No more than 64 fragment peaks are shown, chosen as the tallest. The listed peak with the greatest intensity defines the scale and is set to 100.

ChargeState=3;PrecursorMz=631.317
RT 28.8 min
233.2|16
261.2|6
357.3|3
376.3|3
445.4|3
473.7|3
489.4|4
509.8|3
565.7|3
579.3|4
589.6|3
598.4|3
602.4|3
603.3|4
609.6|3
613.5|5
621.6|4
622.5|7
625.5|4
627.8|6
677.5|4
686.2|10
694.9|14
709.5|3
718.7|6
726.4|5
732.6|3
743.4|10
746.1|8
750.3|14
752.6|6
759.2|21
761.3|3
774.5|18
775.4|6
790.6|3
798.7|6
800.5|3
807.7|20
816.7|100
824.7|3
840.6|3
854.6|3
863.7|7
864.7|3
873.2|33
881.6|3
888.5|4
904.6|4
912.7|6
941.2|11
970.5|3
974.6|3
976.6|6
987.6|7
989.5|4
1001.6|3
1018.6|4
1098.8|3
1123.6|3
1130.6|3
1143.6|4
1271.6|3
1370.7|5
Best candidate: FLDQEEEQLRDKVDK, almost certain, 99%
Modified residues: none; Elemental formula: C81H130N22O30
Peak identities: y4 at 489.4, y8 at 1001.6, y9 at 1130.6, y11(2+) at 694.9, y12(2+) at 759.2, y13(2+) at 816.7, b2 at 261.2, b3 at 376.3, y6-NH3 at 743.4, a2 at 233.2, y11-H2O(2+) or y11-NH3(2+) at 686.2, y12-H2O(2+) or y12-NH3(2+) at 750.3, y14(2+) or b14(2+) at 873.2

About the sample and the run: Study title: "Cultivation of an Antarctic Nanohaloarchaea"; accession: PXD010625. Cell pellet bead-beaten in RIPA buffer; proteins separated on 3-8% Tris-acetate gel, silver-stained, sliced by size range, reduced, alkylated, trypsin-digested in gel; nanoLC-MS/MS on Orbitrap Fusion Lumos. enzyme=trypsin. Analysis was carried out on Orbitrap Fusion Lumos. Fragments were measured at unit resolution, so match them within 0.5 m/z.